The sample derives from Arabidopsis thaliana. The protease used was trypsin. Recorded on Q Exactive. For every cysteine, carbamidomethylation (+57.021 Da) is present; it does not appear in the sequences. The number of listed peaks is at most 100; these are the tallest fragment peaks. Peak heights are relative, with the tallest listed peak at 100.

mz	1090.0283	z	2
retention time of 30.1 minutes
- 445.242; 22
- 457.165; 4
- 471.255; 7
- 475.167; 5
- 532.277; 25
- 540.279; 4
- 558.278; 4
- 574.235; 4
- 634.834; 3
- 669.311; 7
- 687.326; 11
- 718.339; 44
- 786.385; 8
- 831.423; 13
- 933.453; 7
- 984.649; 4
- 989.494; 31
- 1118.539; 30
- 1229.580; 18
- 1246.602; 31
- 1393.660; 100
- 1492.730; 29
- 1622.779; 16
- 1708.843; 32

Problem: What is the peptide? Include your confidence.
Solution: LVEESEVFQEGTIGESPSGGK
Reliability: 99%
Alternative assignments: none

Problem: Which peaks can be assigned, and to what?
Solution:
mz,ion
1393.660,y_14
718.339,y_8
989.494,y_11
1246.602,y_13
1118.539,y_12
1492.730,y_15
532.277,y_6
445.242,y_5
1229.580,b_11-H2O
831.423,y_9
687.326,b_6
786.385,b_7
669.311,b_6-H2O
933.453,b_8
475.167,int(EESE)
558.278,b_5

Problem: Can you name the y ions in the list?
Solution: y5, y6, y8, y9, y11, y12, y13, y14 and y15.